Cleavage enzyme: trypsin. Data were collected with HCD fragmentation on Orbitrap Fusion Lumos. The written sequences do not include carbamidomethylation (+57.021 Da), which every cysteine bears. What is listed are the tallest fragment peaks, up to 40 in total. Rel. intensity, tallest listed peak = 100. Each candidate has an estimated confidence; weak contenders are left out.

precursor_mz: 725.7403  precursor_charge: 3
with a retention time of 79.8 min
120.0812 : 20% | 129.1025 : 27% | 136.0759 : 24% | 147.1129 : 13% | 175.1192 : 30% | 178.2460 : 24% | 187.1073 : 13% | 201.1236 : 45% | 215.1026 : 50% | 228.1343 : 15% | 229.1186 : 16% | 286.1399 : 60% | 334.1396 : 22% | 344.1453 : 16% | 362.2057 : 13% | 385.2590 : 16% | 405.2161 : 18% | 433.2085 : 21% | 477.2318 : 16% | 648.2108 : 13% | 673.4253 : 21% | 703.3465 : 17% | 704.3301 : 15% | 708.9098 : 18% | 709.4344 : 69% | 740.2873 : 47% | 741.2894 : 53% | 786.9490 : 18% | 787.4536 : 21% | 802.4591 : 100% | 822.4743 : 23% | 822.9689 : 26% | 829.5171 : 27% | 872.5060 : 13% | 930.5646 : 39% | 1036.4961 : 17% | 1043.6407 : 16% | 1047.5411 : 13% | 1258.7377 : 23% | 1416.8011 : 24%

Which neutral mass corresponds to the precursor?
2174.199 Da, the result of (m/z minus 1.00728) times 3.

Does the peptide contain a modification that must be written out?
The answer is no.

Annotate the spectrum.
imm(F) = 120.0812 | y1-18 = 129.1025 | y1 = 147.1129 | a2 = 187.1073 | b2 = 215.1026 | int. VAG = 228.1343 | b3 = 286.1399 | int. DAF = 334.1396 | a4 = 405.2161 | b4 = 433.2085 | y6 = 673.4253 | y15^2 = 708.9098 | y17^2 = 786.9490 | y17^2 isotope = 787.4536 | y18^2 = 822.4743 | y18^2 isotope = 822.9689 | y8 = 829.5171 | y9 = 930.5646 | y10 = 1043.6407 | y13 = 1258.7377 | y15 = 1416.8011

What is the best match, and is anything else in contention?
{"VDAFVAGVGTGGTLTGVGEVLKK": "firm"}
Likely co-fragmented peptide: DLDASDMLIDGASK (2+), giving b2 = 229.1186 | b3 = 344.1453 | y4 = 362.2057 | y5 = 477.2318 | y10 = 1036.4961